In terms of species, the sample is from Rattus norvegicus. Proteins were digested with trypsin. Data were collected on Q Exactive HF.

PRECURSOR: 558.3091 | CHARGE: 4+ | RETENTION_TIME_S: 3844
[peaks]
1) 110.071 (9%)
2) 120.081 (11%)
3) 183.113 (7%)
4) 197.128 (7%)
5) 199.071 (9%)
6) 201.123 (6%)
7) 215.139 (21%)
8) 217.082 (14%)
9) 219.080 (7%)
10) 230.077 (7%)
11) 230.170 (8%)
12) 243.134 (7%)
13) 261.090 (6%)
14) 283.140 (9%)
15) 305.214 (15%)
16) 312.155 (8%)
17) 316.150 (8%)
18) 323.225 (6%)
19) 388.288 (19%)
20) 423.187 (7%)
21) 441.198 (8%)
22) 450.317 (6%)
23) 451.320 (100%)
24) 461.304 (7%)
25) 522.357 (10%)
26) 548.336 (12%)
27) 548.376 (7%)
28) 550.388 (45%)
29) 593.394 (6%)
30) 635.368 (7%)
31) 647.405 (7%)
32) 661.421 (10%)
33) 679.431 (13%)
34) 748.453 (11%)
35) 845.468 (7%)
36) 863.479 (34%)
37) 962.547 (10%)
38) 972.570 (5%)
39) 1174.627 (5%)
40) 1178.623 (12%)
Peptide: ELSEVK(tmtpro)DSLDMEVK(tmtpro)
Probability correct: 0.90
Elemental formula: C84[13C]14H166N18[15N]4O33S
Calculated monoisotopic mass: 2229.2059 Da
Mass error: +0.6 ppm
Share of listed intensity explained: 63%
Bonds covered: 4 of 13
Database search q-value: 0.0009
Source protein: Endophilin-A1 (Sh3gl2, O35179)
Taxon: Rattus norvegicus
Residues the ladder does not order: E1-L2, S3-M11
Annotated peaks:
451.32 y1 +K(tmtpro)
550.39 y2 +V
679.43 y3 +E
243.13 b2 +EL
661.42 y3-H2O
312.16 b3-H2O
441.20 b4-H2O
972.57 b6-H2O
1174.63 b8-H2O
215.14 a2
183.11 internal-LS-H2O
199.07 internal-SE-H2O
201.12 internal-LS
217.08 internal-SE
261.09 internal-ME
316.15 internal-SEV
548.34 internal-K(tmtpro)D
635.37 internal-K(tmtpro)DS
647.41 internal-VK(tmtpro)D
748.45 internal-SEVK(tmtpro)
305.21 intact tag